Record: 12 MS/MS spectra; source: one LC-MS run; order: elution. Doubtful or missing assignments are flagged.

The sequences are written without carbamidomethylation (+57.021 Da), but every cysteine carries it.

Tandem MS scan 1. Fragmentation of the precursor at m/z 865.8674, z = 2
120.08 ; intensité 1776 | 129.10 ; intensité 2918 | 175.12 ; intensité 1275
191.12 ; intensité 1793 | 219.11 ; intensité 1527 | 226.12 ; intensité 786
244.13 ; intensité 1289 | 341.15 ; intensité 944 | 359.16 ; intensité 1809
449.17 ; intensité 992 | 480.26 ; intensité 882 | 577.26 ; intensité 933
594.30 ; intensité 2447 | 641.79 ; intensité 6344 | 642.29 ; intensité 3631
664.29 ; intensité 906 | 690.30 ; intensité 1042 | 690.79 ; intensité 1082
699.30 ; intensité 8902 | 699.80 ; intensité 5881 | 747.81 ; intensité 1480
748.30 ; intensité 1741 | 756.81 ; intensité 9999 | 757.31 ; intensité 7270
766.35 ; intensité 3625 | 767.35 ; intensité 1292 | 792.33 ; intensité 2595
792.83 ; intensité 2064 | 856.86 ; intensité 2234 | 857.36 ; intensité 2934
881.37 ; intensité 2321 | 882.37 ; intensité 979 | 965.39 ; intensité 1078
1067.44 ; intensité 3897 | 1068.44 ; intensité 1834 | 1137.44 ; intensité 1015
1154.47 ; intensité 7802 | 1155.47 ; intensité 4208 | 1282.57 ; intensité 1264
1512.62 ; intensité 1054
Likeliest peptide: EISSCSNMWDFQAR (about even, 60%) / other (about even, 40%)
Measured neutral mass: 1729.720 Da
Annotation:
120.08 ; intensité 1776 <immonium F> | 129.10 ; intensité 2918 <?> | 175.12 ; intensité 1275 <y1>
191.12 ; intensité 1793 <?> | 219.11 ; intensité 1527 <?> | 226.12 ; intensité 786 <b2-NH3>
244.13 ; intensité 1289 <?> | 341.15 ; intensité 944 <?> | 359.16 ; intensité 1809 <?>
449.17 ; intensité 992 <?> | 480.26 ; intensité 882 <?> | 577.26 ; intensité 933 <b5>
594.30 ; intensité 2447 <?> | 641.79 ; intensité 6344 <?> | 642.29 ; intensité 3631 <?>
664.29 ; intensité 906 <b6> | 690.30 ; intensité 1042 <?> | 690.79 ; intensité 1082 <?>
699.30 ; intensité 8902 <?> | 699.80 ; intensité 5881 <?> | 747.81 ; intensité 1480 <?>
748.30 ; intensité 1741 <?> | 756.81 ; intensité 9999 <?> | 757.31 ; intensité 7270 <?>
766.35 ; intensité 3625 <?> | 767.35 ; intensité 1292 <?> | 792.33 ; intensité 2595 <y13-H2O^2>
792.83 ; intensité 2064 <?> | 856.86 ; intensité 2234 <p-H2O^2> | 857.36 ; intensité 2934 <?>
881.37 ; intensité 2321 <a8> | 882.37 ; intensité 979 <?> | 965.39 ; intensité 1078 <?>
1067.44 ; intensité 3897 <y8> | 1068.44 ; intensité 1834 <y8 isotope> | 1137.44 ; intensité 1015 <y9-NH3>
1154.47 ; intensité 7802 <y9> | 1155.47 ; intensité 4208 <y9 isotope> | 1282.57 ; intensité 1264 <?>
1512.62 ; intensité 1054 <?>

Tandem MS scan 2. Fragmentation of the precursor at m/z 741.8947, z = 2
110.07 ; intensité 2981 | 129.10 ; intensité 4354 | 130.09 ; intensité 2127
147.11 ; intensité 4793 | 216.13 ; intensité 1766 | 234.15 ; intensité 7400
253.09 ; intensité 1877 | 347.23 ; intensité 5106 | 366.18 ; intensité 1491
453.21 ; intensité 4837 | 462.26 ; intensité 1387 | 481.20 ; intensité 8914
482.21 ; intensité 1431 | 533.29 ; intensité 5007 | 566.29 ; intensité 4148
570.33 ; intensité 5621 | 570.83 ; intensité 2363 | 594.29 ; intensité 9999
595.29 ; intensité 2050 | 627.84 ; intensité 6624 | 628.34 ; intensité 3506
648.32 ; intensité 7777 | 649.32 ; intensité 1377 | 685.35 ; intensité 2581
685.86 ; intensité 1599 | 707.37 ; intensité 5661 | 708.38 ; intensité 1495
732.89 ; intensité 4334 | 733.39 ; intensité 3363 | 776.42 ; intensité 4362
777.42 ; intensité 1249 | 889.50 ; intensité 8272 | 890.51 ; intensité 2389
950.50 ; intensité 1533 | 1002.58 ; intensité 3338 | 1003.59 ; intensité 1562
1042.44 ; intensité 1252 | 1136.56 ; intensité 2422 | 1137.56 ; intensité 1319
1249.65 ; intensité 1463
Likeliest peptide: HELTILEETLER (highly likely, 90%)
Measured neutral mass: 1481.775 Da
Order not fixed by the main ion series: H1-T4, E7-R12
Annotation:
110.07 ; intensité 2981 <?> | 129.10 ; intensité 4354 <?> | 130.09 ; intensité 2127 <?>
147.11 ; intensité 4793 <?> | 216.13 ; intensité 1766 <?> | 234.15 ; intensité 7400 <?>
253.09 ; intensité 1877 <?> | 347.23 ; intensité 5106 <?> | 366.18 ; intensité 1491 <?>
453.21 ; intensité 4837 <a4> | 462.26 ; intensité 1387 <?> | 481.20 ; intensité 8914 <b4>
482.21 ; intensité 1431 <b4 isotope> | 533.29 ; intensité 5007 <?> | 566.29 ; intensité 4148 <a5>
570.33 ; intensité 5621 <?> | 570.83 ; intensité 2363 <?> | 594.29 ; intensité 9999 <b5>
595.29 ; intensité 2050 <b5 isotope> | 627.84 ; intensité 6624 <?> | 628.34 ; intensité 3506 <?>
648.32 ; intensité 7777 <?> | 649.32 ; intensité 1377 <?> | 685.35 ; intensité 2581 <?>
685.86 ; intensité 1599 <?> | 707.37 ; intensité 5661 <b6> | 708.38 ; intensité 1495 <b6 isotope>
732.89 ; intensité 4334 <p-H2O^2> | 733.39 ; intensité 3363 <?> | 776.42 ; intensité 4362 <y6>
777.42 ; intensité 1249 <y6 isotope> | 889.50 ; intensité 8272 <y7> | 890.51 ; intensité 2389 <y7 isotope>
950.50 ; intensité 1533 <?> | 1002.58 ; intensité 3338 <y8> | 1003.59 ; intensité 1562 <y8 isotope>
1042.44 ; intensité 1252 <?> | 1136.56 ; intensité 2422 <?> | 1137.56 ; intensité 1319 <?>
1249.65 ; intensité 1463 <?>

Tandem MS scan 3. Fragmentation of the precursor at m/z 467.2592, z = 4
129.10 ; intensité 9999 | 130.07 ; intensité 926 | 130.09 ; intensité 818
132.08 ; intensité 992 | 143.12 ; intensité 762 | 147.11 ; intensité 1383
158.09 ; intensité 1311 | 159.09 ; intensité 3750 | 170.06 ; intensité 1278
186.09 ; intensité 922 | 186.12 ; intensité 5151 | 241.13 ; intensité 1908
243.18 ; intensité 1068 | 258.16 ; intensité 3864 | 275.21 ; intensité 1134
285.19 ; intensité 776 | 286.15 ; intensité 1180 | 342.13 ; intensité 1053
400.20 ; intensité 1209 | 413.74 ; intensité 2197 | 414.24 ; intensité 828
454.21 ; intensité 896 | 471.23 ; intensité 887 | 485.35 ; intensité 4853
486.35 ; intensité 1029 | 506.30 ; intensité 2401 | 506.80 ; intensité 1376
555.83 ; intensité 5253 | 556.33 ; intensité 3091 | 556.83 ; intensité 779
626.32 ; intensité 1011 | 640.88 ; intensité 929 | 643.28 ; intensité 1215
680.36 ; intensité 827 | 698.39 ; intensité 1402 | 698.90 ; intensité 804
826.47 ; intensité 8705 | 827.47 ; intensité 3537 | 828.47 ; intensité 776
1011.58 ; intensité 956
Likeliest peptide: EQIKALNNKFASFIDK (less likely, 35%) / other (more likely than not, 65%)
Measured neutral mass: 1865.008 Da
Annotation:
129.10 ; intensité 9999 <y1-H2O> | 130.07 ; intensité 926 <?> | 130.09 ; intensité 818 <?>
132.08 ; intensité 992 <?> | 143.12 ; intensité 762 <?> | 147.11 ; intensité 1383 <y1>
158.09 ; intensité 1311 <?> | 159.09 ; intensité 3750 <?> | 170.06 ; intensité 1278 <?>
186.09 ; intensité 922 <?> | 186.12 ; intensité 5151 <b3^2> | 241.13 ; intensité 1908 <?>
243.18 ; intensité 1068 <?> | 258.16 ; intensité 3864 <b2> | 275.21 ; intensité 1134 <?>
285.19 ; intensité 776 <?> | 286.15 ; intensité 1180 <b5^2> | 342.13 ; intensité 1053 <b6^2>
400.20 ; intensité 1209 <?> | 413.74 ; intensité 2197 <?> | 414.24 ; intensité 828 <y7^2 or b11-H2O^3>
454.21 ; intensité 896 <?> | 471.23 ; intensité 887 <a4> | 485.35 ; intensité 4853 <?>
486.35 ; intensité 1029 <?> | 506.30 ; intensité 2401 <?> | 506.80 ; intensité 1376 <?>
555.83 ; intensité 5253 <?> | 556.33 ; intensité 3091 <?> | 556.83 ; intensité 779 <?>
626.32 ; intensité 1011 <?> | 640.88 ; intensité 929 <?> | 643.28 ; intensité 1215 <?>
680.36 ; intensité 827 <y6> | 698.39 ; intensité 1402 <?> | 698.90 ; intensité 804 <?>
826.47 ; intensité 8705 <?> | 827.47 ; intensité 3537 <?> | 828.47 ; intensité 776 <?>
1011.58 ; intensité 956 <?>

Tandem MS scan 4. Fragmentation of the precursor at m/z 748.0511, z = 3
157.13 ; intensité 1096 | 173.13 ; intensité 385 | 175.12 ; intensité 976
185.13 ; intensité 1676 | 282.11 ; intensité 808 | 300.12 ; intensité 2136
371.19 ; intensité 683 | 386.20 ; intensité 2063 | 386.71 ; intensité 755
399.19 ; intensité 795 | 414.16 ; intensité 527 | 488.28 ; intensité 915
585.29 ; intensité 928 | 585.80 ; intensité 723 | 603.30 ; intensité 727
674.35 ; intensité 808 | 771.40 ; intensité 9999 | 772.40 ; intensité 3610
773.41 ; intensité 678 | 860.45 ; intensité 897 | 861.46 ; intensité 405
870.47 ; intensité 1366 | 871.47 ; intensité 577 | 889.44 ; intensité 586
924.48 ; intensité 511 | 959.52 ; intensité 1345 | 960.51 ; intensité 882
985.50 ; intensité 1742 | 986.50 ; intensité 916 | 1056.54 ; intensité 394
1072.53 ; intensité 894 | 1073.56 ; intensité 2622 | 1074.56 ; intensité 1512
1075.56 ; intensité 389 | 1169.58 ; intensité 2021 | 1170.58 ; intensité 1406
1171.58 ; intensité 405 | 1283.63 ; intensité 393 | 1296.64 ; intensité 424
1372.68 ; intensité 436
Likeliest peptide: unassigned
Measured neutral mass: 2241.131 Da

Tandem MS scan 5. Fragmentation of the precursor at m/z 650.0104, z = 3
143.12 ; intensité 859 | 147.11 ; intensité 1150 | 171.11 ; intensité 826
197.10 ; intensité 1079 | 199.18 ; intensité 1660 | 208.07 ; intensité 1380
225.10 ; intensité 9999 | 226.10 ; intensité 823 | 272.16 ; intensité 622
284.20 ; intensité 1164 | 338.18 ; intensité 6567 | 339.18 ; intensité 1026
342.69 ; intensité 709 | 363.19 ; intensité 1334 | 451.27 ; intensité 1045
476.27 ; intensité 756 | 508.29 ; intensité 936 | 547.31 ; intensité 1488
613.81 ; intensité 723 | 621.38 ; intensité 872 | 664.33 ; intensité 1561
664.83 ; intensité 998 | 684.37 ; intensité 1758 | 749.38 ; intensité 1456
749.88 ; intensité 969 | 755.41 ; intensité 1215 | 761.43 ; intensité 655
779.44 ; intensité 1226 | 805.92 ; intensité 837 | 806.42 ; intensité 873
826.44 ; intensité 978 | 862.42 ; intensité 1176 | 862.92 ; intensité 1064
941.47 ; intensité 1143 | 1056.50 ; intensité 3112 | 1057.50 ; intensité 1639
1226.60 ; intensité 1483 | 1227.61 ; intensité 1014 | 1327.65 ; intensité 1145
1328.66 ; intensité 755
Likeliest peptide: none found
Measured neutral mass: 1947.009 Da

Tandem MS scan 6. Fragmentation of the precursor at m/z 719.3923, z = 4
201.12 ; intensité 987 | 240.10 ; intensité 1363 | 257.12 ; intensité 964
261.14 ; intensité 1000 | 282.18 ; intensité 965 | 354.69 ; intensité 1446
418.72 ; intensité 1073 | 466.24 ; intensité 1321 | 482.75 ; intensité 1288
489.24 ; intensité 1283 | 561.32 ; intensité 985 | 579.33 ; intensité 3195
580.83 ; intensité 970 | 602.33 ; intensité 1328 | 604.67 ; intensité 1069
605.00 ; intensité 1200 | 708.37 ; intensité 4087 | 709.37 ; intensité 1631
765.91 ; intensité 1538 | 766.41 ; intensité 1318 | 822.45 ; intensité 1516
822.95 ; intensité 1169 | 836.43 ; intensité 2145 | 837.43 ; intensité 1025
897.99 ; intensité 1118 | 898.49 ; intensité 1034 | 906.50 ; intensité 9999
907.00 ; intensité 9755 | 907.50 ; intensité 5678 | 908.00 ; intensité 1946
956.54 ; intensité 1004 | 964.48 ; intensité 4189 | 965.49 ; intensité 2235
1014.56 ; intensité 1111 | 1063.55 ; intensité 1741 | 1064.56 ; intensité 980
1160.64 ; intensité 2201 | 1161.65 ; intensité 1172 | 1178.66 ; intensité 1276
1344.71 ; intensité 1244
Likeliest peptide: EKVMDICSSAIQPAGIILLVTGAGGVFK (highly likely, 90%)
Measured neutral mass: 2873.540 Da
Order not fixed by the main ion series: E1-S8, S9-P13, G15-I17, L19-K28
Annotation:
201.12 ; intensité 987 <?> | 240.10 ; intensité 1363 <b2-H2O> | 257.12 ; intensité 964 <?>
261.14 ; intensité 1000 <?> | 282.18 ; intensité 965 <?> | 354.69 ; intensité 1446 <?>
418.72 ; intensité 1073 <?> | 466.24 ; intensité 1321 <?> | 482.75 ; intensité 1288 <?>
489.24 ; intensité 1283 <y5-H2O> | 561.32 ; intensité 985 <b10^2 or y6-NH3> | 579.33 ; intensité 3195 <?>
580.83 ; intensité 970 <?> | 602.33 ; intensité 1328 <?> | 604.67 ; intensité 1069 <?>
605.00 ; intensité 1200 <?> | 708.37 ; intensité 4087 <y15^2> | 709.37 ; intensité 1631 <?>
765.91 ; intensité 1538 <b14^2> | 766.41 ; intensité 1318 <?> | 822.45 ; intensité 1516 <?>
822.95 ; intensité 1169 <?> | 836.43 ; intensité 2145 <?> | 837.43 ; intensité 1025 <?>
897.99 ; intensité 1118 <?> | 898.49 ; intensité 1034 <b17-H2O^2> | 906.50 ; intensité 9999 <?>
907.00 ; intensité 9755 <b17^2> | 907.50 ; intensité 5678 <?> | 908.00 ; intensité 1946 <?>
956.54 ; intensité 1004 <y20^2> | 964.48 ; intensité 4189 <b18^2> | 965.49 ; intensité 2235 <?>
1014.56 ; intensité 1111 <?> | 1063.55 ; intensité 1741 <?> | 1064.56 ; intensité 980 <?>
1160.64 ; intensité 2201 <?> | 1161.65 ; intensité 1172 <?> | 1178.66 ; intensité 1276 <?>
1344.71 ; intensité 1244 <y14 or b12-H2O>

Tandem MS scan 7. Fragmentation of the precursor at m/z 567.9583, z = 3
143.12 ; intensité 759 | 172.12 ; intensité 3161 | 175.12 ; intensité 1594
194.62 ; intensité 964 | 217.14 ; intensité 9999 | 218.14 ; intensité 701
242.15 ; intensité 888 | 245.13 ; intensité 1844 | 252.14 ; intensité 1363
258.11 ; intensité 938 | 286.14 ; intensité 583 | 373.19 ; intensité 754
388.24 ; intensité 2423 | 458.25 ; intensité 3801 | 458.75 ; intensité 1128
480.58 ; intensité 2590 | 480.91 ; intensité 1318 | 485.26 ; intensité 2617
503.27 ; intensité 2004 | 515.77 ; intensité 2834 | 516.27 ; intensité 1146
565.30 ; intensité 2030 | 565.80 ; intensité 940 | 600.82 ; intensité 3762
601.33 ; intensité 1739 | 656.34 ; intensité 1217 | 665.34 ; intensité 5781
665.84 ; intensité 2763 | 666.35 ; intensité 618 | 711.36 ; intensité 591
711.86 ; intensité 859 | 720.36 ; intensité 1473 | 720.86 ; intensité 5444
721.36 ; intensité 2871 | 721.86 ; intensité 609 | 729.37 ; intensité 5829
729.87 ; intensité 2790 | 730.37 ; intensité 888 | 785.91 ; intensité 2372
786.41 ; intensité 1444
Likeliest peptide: unassigned
Measured neutral mass: 1700.853 Da

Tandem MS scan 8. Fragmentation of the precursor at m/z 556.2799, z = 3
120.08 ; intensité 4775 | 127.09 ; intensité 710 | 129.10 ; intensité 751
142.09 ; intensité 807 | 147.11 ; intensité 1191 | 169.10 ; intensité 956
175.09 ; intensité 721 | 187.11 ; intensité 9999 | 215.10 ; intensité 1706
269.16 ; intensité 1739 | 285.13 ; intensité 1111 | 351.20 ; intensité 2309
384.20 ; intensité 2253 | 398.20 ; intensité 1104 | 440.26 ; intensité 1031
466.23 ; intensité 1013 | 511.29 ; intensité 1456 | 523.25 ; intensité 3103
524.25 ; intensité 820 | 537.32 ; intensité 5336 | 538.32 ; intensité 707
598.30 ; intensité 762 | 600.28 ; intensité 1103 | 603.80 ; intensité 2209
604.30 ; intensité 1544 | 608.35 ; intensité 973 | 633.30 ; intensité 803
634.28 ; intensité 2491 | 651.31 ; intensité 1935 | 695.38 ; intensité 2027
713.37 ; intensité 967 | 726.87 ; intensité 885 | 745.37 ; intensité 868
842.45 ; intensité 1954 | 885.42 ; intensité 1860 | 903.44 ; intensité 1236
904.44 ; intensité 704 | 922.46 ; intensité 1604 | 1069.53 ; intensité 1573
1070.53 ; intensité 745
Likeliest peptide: not identified
Measured neutral mass: 1665.818 Da

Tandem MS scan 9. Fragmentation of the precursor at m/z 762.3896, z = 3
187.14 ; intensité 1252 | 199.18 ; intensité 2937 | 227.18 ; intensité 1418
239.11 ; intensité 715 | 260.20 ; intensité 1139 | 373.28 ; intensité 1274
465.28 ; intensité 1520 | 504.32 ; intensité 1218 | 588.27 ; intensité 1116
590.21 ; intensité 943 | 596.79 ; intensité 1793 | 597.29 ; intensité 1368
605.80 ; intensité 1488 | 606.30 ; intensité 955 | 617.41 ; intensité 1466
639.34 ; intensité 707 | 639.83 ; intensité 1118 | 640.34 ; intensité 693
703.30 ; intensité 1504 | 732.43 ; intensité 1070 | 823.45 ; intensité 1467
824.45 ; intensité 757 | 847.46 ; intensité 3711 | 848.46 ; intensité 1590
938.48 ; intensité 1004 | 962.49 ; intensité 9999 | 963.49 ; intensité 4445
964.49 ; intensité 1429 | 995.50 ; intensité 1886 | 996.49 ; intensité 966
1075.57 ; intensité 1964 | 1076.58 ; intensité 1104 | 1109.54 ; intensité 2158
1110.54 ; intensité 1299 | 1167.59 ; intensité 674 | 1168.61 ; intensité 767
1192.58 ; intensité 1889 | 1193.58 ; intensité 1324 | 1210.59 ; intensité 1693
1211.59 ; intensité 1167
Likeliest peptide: QDDKFNLTELHPSDFPLLR (about even, 40%) / QLEQLQGERGALDAELKACR (less likely, 5%) / other (about even, 55%)
The fragments do not clearly separate these candidates.
Measured neutral mass: 2284.147 Da
Annotation, assuming the first:
187.14 ; intensité 1252 <?> | 199.18 ; intensité 2937 <?> | 227.18 ; intensité 1418 <b2-NH3>
239.11 ; intensité 715 <?> | 260.20 ; intensité 1139 <?> | 373.28 ; intensité 1274 <?>
465.28 ; intensité 1520 <?> | 504.32 ; intensité 1218 <?> | 588.27 ; intensité 1116 <?>
590.21 ; intensité 943 <?> | 596.79 ; intensité 1793 <b15^3> | 597.29 ; intensité 1368 <?>
605.80 ; intensité 1488 <?> | 606.30 ; intensité 955 <a5> | 617.41 ; intensité 1466 <?>
639.34 ; intensité 707 <?> | 639.83 ; intensité 1118 <?> | 640.34 ; intensité 693 <?>
703.30 ; intensité 1504 <?> | 732.43 ; intensité 1070 <?> | 823.45 ; intensité 1467 <?>
824.45 ; intensité 757 <?> | 847.46 ; intensité 3711 <y7> | 848.46 ; intensité 1590 <y7 isotope>
938.48 ; intensité 1004 <?> | 962.49 ; intensité 9999 <b8> | 963.49 ; intensité 4445 <b8 isotope>
964.49 ; intensité 1429 <?> | 995.50 ; intensité 1886 <?> | 996.49 ; intensité 966 <?>
1075.57 ; intensité 1964 <?> | 1076.58 ; intensité 1104 <?> | 1109.54 ; intensité 2158 <?>
1110.54 ; intensité 1299 <?> | 1167.59 ; intensité 674 <?> | 1168.61 ; intensité 767 <?>
1192.58 ; intensité 1889 <?> | 1193.58 ; intensité 1324 <?> | 1210.59 ; intensité 1693 <?>
1211.59 ; intensité 1167 <?>

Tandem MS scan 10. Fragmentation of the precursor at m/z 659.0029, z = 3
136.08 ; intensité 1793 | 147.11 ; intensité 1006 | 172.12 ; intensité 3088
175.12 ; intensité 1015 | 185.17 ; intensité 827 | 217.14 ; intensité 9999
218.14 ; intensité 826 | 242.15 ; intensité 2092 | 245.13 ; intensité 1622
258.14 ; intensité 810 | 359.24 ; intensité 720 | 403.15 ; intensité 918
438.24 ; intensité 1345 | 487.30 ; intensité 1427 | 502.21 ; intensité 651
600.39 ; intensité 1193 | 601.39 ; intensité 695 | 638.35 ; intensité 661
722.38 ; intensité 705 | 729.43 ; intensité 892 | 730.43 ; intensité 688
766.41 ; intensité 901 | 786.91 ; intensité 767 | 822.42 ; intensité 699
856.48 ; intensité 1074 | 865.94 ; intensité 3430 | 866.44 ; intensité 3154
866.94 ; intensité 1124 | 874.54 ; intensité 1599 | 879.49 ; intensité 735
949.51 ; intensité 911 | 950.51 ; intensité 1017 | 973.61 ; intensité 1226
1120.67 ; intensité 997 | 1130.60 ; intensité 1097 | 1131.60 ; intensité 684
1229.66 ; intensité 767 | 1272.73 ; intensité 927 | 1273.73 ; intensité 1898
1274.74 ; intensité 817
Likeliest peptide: GSTVGSSQGNVTLNAGEQLR (less likely, 30%) / other (more likely than not, 70%)
Measured neutral mass: 1973.987 Da
Annotation:
136.08 ; intensité 1793 <?> | 147.11 ; intensité 1006 <?> | 172.12 ; intensité 3088 <?>
175.12 ; intensité 1015 <y1> | 185.17 ; intensité 827 <?> | 217.14 ; intensité 9999 <?>
218.14 ; intensité 826 <?> | 242.15 ; intensité 2092 <?> | 245.13 ; intensité 1622 <b6^2>
258.14 ; intensité 810 <?> | 359.24 ; intensité 720 <?> | 403.15 ; intensité 918 <?>
438.24 ; intensité 1345 <b10^2> | 487.30 ; intensité 1427 <?> | 502.21 ; intensité 651 <?>
600.39 ; intensité 1193 <?> | 601.39 ; intensité 695 <?> | 638.35 ; intensité 661 <?>
722.38 ; intensité 705 <?> | 729.43 ; intensité 892 <?> | 730.43 ; intensité 688 <?>
766.41 ; intensité 901 <?> | 786.91 ; intensité 767 <?> | 822.42 ; intensité 699 <?>
856.48 ; intensité 1074 <y17-H2O^2> | 865.94 ; intensité 3430 <y17^2> | 866.44 ; intensité 3154 <?>
866.94 ; intensité 1124 <?> | 874.54 ; intensité 1599 <?> | 879.49 ; intensité 735 <?>
949.51 ; intensité 911 <?> | 950.51 ; intensité 1017 <y19-H2O^2> | 973.61 ; intensité 1226 <?>
1120.67 ; intensité 997 <?> | 1130.60 ; intensité 1097 <?> | 1131.60 ; intensité 684 <?>
1229.66 ; intensité 767 <?> | 1272.73 ; intensité 927 <?> | 1273.73 ; intensité 1898 <?>
1274.74 ; intensité 817 <?>

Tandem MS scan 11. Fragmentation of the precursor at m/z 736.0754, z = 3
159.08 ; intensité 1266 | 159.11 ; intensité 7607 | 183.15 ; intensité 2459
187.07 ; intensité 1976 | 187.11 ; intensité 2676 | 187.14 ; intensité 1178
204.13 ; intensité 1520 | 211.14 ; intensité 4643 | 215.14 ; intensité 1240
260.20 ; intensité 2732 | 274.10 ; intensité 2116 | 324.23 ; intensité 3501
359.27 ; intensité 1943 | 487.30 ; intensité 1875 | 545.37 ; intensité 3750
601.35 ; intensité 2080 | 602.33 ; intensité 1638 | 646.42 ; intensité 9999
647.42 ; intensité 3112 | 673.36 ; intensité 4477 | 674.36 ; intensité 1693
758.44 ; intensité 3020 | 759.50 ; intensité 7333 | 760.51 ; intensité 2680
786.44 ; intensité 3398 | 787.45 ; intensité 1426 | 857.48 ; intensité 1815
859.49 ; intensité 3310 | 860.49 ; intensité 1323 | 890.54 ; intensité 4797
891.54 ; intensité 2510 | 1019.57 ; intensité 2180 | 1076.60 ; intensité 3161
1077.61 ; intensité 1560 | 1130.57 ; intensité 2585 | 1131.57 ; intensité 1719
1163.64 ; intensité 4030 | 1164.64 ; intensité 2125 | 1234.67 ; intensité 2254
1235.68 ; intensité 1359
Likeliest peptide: SVPLLYNALASGEMLTSVVLK with an M+1 precursor (highly likely, 90%)
Measured neutral mass: 2205.204 Da (M+1 peak)
Order not fixed by the main ion series: S1-V2, P3-Y6, N7-L9, S17-V18, L20-K21
Annotation:
159.08 ; intensité 1266 <?> | 159.11 ; intensité 7607 <a2> | 183.15 ; intensité 2459 <?>
187.07 ; intensité 1976 <?> | 187.11 ; intensité 2676 <b2> | 187.14 ; intensité 1178 <?>
204.13 ; intensité 1520 <?> | 211.14 ; intensité 4643 <?> | 215.14 ; intensité 1240 <?>
260.20 ; intensité 2732 <y2> | 274.10 ; intensité 2116 <?> | 324.23 ; intensité 3501 <?>
359.27 ; intensité 1943 <y3> | 487.30 ; intensité 1875 <?> | 545.37 ; intensité 3750 <y5>
601.35 ; intensité 2080 <?> | 602.33 ; intensité 1638 <?> | 646.42 ; intensité 9999 <y6>
647.42 ; intensité 3112 <y6 isotope> | 673.36 ; intensité 4477 <b6> | 674.36 ; intensité 1693 <?>
758.44 ; intensité 3020 <?> | 759.50 ; intensité 7333 <y7> | 760.51 ; intensité 2680 <y7 isotope>
786.44 ; intensité 3398 <?> | 787.45 ; intensité 1426 <?> | 857.48 ; intensité 1815 <?>
859.49 ; intensité 3310 <?> | 860.49 ; intensité 1323 <?> | 890.54 ; intensité 4797 <y8>
891.54 ; intensité 2510 <y8 isotope> | 1019.57 ; intensité 2180 <y9> | 1076.60 ; intensité 3161 <y10>
1077.61 ; intensité 1560 <y10 isotope> | 1130.57 ; intensité 2585 <?> | 1131.57 ; intensité 1719 <?>
1163.64 ; intensité 4030 <y11> | 1164.64 ; intensité 2125 <y11 isotope> | 1234.67 ; intensité 2254 <y12>
1235.68 ; intensité 1359 <y12 isotope>

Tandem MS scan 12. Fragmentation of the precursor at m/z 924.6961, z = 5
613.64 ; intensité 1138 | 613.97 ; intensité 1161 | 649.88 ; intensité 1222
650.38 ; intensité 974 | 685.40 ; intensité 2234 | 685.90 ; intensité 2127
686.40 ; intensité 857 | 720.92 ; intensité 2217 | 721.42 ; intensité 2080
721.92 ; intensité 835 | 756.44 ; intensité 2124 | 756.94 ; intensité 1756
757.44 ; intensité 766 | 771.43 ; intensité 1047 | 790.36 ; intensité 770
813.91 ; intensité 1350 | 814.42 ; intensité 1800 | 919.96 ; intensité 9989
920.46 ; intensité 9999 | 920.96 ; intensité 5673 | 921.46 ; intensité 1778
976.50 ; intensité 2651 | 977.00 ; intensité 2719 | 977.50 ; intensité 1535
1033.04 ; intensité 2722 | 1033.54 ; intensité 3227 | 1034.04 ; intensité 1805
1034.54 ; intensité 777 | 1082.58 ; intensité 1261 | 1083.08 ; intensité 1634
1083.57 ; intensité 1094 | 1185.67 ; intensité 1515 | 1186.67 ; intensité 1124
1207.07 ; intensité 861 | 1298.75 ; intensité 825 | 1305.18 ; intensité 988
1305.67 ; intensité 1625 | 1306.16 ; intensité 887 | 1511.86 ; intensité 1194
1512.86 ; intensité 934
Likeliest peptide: AYTVIHARPTAELQRLRYLLLLWGADNNPSEPLPPSEVYR (about even, 60%) / other (about even, 40%)
Measured neutral mass: 4618.444 Da
Annotation:
613.64 ; intensité 1138 <?> | 613.97 ; intensité 1161 <?> | 649.88 ; intensité 1222 <?>
650.38 ; intensité 974 <?> | 685.40 ; intensité 2234 <b6> | 685.90 ; intensité 2127 <y12^2>
686.40 ; intensité 857 <?> | 720.92 ; intensité 2217 <?> | 721.42 ; intensité 2080 <?>
721.92 ; intensité 835 <?> | 756.44 ; intensité 2124 <b7> | 756.94 ; intensité 1756 <?>
757.44 ; intensité 766 <?> | 771.43 ; intensité 1047 <?> | 790.36 ; intensité 770 <?>
813.91 ; intensité 1350 <?> | 814.42 ; intensité 1800 <?> | 919.96 ; intensité 9989 <?>
920.46 ; intensité 9999 <?> | 920.96 ; intensité 5673 <?> | 921.46 ; intensité 1778 <?>
976.50 ; intensité 2651 <?> | 977.00 ; intensité 2719 <?> | 977.50 ; intensité 1535 <?>
1033.04 ; intensité 2722 <?> | 1033.54 ; intensité 3227 <?> | 1034.04 ; intensité 1805 <?>
1034.54 ; intensité 777 <?> | 1082.58 ; intensité 1261 <a10> | 1083.08 ; intensité 1634 <?>
1083.57 ; intensité 1094 <?> | 1185.67 ; intensité 1515 <?> | 1186.67 ; intensité 1124 <?>
1207.07 ; intensité 861 <?> | 1298.75 ; intensité 825 <?> | 1305.18 ; intensité 988 <?>
1305.67 ; intensité 1625 <?> | 1306.16 ; intensité 887 <?> | 1511.86 ; intensité 1194 <?>
1512.86 ; intensité 934 <?>

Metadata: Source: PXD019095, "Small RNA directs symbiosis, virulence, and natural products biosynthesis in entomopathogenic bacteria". The sample was obtained from Photorhabdus laumondii. Cleaved with trypsin. Run on Q Exactive. The fragment scans are low resolution (about ±0.5 m/z).